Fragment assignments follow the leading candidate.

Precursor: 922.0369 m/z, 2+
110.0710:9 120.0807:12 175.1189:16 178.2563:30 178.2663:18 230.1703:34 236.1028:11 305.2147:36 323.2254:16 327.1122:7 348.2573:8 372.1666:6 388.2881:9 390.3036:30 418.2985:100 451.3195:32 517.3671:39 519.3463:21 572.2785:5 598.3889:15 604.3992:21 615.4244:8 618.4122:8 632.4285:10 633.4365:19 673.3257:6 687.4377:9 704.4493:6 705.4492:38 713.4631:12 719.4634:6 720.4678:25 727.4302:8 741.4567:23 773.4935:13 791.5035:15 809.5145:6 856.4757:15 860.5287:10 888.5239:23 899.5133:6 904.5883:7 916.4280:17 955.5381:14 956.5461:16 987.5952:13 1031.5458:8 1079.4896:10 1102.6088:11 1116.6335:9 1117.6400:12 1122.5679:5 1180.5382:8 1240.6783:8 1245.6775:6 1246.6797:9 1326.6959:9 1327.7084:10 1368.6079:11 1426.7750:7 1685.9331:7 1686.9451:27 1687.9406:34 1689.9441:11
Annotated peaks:
- y1 +K[+304.2071], 451.3195
- y2 +F, 598.3889
- y3 +E, 727.4302
- y4 +E, 856.4757
- y5 +V, 955.5381
- y6 +F, 1102.6088
- y8 +SH, 1326.6959
- b1 +[+304.2071]-L, 418.2985
- b2 +V, 517.3671
- b3 +S, 604.3992
- b4 +H, 741.4567
- b5 +F, 888.5239
- b6 +V, 987.5952
- b7 +E, 1116.6335
- b8 +E, 1245.6775
- a1, 390.3036
- a4, 713.4631
- a5, 860.5287
- internal SHF, 372.1666
- imm(H), 110.0710
- imm(F), 120.0807
- tag ion, 305.2147
- y5 iso1, 956.5461
- b7 iso1, 1117.6400
- b8 iso1, 1246.6797
- y8 iso1, 1327.7084
Leading candidate: [+304.2071]-LVSHFVEEFK[+304.2071]
Match confidence: high, 99%
Mods: a TMTpro tag on the N-terminus and a TMTpro tag on K10
Calculated monoisotopic mass: 1842.0537 Da
Error: +3.0 ppm
Intensity explained: 49%
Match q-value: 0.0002
Precursor neutral mass: 1842.059 Da
Order not shown by the fragments: none

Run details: Sample from Mus musculus. Recorded for this sample: material: heart. The proteins were cleaved with trypsin. Spectra were recorded on Orbitrap Fusion Lumos using HCD fragmentation.